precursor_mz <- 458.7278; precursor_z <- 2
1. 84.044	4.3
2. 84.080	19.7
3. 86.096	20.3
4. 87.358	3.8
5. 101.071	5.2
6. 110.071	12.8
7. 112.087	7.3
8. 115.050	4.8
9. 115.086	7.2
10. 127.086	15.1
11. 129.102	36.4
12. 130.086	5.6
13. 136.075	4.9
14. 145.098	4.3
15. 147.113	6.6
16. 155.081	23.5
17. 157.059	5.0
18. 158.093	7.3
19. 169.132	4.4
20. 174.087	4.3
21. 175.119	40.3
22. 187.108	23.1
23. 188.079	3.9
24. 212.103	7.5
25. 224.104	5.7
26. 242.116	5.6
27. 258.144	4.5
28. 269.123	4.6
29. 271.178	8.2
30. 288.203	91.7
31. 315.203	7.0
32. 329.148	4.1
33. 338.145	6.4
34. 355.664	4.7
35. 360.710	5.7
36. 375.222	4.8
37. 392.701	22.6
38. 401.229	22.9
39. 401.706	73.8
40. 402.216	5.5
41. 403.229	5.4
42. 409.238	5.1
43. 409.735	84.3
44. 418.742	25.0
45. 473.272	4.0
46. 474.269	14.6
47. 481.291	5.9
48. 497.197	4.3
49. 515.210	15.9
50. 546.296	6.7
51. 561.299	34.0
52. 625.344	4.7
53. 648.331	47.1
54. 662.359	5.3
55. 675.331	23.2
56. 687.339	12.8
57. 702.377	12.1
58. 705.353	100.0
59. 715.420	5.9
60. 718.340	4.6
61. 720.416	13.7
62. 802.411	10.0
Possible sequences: {"GGPGSSADLR": 0.99}
Modifications: none
Elemental formula: C36H61N13O15
Calculated monoisotopic mass: 915.4410 Da
Error: +0.0 ppm
Matched intensity: 59%
Bonds covered: 8 of 9
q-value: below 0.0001
Species: Toxoplasma gondii
Neutral mass: 915.441 Da
Ions assigned:
y7: 705.353
y2: 288.203
y8++: 401.706
y6: 648.331
y1: 175.119
y5: 561.299
GP internal: 155.081
y8-H2O++: 392.701
immonium L/I: 86.096
PGSSAD internal: 515.210
GP-CO internal: 127.086
y4: 474.269
y7-H2O: 687.339
y8: 802.411
y2-NH3: 271.178
b3: 212.103
immonium R-NH3: 112.087
y1-NH3: 158.093
b5-H2O: 338.145
PGS-H2O internal: 224.104
PGS internal: 242.116
y3: 403.229
b2: 115.050
b4: 269.123
PGSS internal: 329.148

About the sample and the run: Sample: Toxoplasma gondii ME49. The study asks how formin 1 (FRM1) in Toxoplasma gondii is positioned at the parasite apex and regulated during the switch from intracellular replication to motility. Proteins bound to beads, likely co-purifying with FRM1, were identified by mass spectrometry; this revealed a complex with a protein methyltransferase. Experimental condition: strain: ME49; extract: in-gel tryptic digest. Cleavage enzyme: trypsin. Acquisition instrument: Orbitrap Eclipse.